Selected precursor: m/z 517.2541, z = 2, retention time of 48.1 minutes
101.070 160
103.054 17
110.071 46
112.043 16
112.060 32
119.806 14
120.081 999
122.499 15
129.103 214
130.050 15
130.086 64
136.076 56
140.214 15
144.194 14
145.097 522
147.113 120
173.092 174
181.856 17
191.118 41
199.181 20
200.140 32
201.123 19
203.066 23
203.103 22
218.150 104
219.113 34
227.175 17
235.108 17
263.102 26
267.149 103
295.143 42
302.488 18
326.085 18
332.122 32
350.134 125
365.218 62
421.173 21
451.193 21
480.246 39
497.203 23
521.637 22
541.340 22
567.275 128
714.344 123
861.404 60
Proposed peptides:
  TAFFSDFAK, firm
Mods: none
Formula: C50H68N10O14
Matched intensity: 85%
Bond coverage: 7 of 8
Protein match: Bifunctional NAD(P)H-hydrate repair enzyme (nnrE, S5ZNI6)
Position in protein: 183-191
Measured neutral mass: 1032.494 Da
Order not shown by the fragments: T1-A2
Matched peaks: imm. F = 120.081, y_1-H2O = 129.103, y_1-NH3 = 130.086, a_2 = 145.097, y_1 = 147.113, b_2 = 173.092, int AF-CO = 191.118, y_2-H2O = 200.140, y_2-NH3 = 201.123, int SD = 203.066, y_2 = 218.150, int AF = 219.113, int FS = 235.108, int DF = 263.102, int FF-CO = 267.149, int FF = 295.143, int FSD-H2O = 332.122, int FSD = 350.134, y_3 = 365.218, int SDFA = 421.173, y_4 = 480.246, int FFSD = 497.203, y_5 = 567.275, y_6 = 714.344, y_7 = 861.404

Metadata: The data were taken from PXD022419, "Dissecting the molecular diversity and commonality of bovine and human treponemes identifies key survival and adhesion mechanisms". Sample details: organism: Treponema pedis; material: cell pellet. Peptides were produced with trypsin as the protease. Data acquired on Q Exactive.